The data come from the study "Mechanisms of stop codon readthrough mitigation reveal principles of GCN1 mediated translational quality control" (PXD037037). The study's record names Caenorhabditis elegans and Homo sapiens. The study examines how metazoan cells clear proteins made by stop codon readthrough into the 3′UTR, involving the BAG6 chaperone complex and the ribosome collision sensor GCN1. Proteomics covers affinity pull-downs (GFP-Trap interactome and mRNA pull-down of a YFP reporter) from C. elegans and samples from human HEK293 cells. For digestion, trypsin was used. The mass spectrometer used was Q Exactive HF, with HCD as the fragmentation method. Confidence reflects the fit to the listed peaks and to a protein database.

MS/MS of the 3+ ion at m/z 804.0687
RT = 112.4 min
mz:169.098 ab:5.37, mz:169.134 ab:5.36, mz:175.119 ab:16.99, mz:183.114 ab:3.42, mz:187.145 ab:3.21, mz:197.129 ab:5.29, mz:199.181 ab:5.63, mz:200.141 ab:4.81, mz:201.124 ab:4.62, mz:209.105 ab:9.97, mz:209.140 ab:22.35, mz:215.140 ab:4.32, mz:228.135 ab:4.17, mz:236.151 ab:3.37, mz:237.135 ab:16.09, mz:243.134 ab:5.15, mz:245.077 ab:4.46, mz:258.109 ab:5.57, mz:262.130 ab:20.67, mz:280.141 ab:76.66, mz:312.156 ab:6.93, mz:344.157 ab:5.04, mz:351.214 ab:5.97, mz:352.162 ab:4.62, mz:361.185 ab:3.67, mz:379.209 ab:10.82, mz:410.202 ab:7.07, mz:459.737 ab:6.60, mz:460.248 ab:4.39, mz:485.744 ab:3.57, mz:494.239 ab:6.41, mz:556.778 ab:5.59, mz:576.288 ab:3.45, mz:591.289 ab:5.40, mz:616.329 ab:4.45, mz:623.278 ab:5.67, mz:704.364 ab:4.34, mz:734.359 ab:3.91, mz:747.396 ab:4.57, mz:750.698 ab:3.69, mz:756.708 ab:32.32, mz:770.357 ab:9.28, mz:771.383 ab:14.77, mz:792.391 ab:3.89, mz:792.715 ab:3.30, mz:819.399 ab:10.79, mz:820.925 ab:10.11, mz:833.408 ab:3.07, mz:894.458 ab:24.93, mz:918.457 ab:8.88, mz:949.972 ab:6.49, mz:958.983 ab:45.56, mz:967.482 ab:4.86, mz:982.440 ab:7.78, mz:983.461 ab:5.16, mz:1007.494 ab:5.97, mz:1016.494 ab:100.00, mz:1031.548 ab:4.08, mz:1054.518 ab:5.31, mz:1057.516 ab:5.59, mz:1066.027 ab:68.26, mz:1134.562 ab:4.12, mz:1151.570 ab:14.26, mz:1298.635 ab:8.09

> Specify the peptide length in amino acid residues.
Number of residues: 22.

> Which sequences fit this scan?
1) AAHVDEFVSRFPSGYSTVVGER, 0.99

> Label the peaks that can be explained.
1016.494  y18^2
280.141  b3
1066.027  y19^2
958.983  y17^2
756.708  y20^3
894.458  y16^2
209.140  internal-HV-CO
262.130  b3-H2O
175.119  y1
237.135  internal-HV
771.383  y14^2
1151.570  y11
379.209  b4
820.925  y15^2
209.105  internal-AH
1298.635  y12
949.972  y17-H2O^2
494.239  b5
1007.494  y18-H2O^2
351.214  a4
623.278  b6
1057.516  y19-NH3^2
556.778  b10^2
1054.518  y10
344.157  y3-NH3
967.482  y9
201.124  internal-TV
352.162  internal-HVD
747.396  y7
245.077  internal-DE
460.248  y4
1134.562  y20^2
361.185  y3
576.288  y11^2
183.114  internal-TV-H2O